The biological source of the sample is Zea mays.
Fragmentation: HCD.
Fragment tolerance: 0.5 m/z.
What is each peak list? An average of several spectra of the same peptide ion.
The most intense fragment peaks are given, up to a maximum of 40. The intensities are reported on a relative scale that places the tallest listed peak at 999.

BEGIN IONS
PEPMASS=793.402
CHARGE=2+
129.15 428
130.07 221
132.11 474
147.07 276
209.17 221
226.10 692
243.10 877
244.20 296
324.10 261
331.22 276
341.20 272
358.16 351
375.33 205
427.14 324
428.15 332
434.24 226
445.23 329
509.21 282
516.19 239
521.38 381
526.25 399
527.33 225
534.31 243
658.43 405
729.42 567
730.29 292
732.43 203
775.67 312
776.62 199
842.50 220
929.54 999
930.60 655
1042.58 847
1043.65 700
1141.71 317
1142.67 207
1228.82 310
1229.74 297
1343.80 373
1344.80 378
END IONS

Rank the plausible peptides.
#1 NQDSVISIAHSTWK (99%)

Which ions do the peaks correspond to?
129.15 → y(1)-H2O
147.07 → y(1)
226.10 → b(2)-NH3
243.10 → b(2)
341.20 → b(3)-NH3
358.16 → b(3)
427.14 → b(4)-H2O
428.15 → b(4)-NH3
434.24 → y(3)
445.23 → b(4)
516.19 → a(5)
521.38 → y(4)
526.25 → b(5)-H2O
658.43 → y(5)
729.42 → y(6)
730.29 → y(6)+i
842.50 → y(7)
929.54 → y(8)
930.60 → y(8)+i
1042.58 → y(9)
1043.65 → y(9)+i
1141.71 → y(10)
1142.67 → y(10)+i
1228.82 → y(11)
1229.74 → y(11)+i
1343.80 → y(12)
1344.80 → y(12)+i

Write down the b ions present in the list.
b2, b3 and b4.

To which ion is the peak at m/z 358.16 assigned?
The peak at m/z 358.16 comes from b(3), that is, the first 3 residues (NQD), charge 1+.